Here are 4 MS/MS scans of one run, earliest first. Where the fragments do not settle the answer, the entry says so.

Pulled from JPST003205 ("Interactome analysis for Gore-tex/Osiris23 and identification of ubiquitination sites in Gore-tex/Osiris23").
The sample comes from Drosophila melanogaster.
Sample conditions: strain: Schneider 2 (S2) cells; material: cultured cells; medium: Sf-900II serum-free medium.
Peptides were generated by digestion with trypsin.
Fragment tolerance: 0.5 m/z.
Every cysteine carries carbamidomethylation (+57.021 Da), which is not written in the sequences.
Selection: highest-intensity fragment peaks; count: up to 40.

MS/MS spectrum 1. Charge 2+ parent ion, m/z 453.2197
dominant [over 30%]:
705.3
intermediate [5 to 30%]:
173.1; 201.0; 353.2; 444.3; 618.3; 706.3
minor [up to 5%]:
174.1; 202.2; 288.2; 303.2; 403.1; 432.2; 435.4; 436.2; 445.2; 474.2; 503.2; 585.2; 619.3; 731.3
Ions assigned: none
Likeliest peptide: unknown

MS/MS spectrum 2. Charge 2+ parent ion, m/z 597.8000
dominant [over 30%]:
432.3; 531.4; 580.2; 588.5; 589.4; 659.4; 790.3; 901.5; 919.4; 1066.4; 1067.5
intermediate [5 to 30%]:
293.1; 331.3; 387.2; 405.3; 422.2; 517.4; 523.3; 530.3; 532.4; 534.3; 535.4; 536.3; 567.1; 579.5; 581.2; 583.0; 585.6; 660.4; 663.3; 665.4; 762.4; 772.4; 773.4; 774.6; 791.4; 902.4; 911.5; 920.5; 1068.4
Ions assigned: none
Likeliest peptide: no confident match

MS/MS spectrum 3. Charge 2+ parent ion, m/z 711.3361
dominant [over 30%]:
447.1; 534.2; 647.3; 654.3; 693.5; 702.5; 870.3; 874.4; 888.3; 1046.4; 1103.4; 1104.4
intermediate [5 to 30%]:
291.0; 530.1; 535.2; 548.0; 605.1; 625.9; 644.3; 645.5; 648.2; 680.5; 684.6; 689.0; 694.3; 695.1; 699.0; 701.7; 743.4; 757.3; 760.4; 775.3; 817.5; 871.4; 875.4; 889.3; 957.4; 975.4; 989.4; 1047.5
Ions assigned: none
Likeliest peptide: no peptide assigned

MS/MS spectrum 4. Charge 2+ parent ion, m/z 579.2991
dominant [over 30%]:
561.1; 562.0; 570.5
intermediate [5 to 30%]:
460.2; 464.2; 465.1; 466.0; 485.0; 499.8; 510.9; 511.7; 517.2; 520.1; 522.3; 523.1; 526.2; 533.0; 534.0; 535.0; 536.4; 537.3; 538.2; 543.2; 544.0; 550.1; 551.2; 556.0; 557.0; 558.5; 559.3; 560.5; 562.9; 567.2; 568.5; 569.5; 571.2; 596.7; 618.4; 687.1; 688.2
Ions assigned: none
Likeliest peptide: unassigned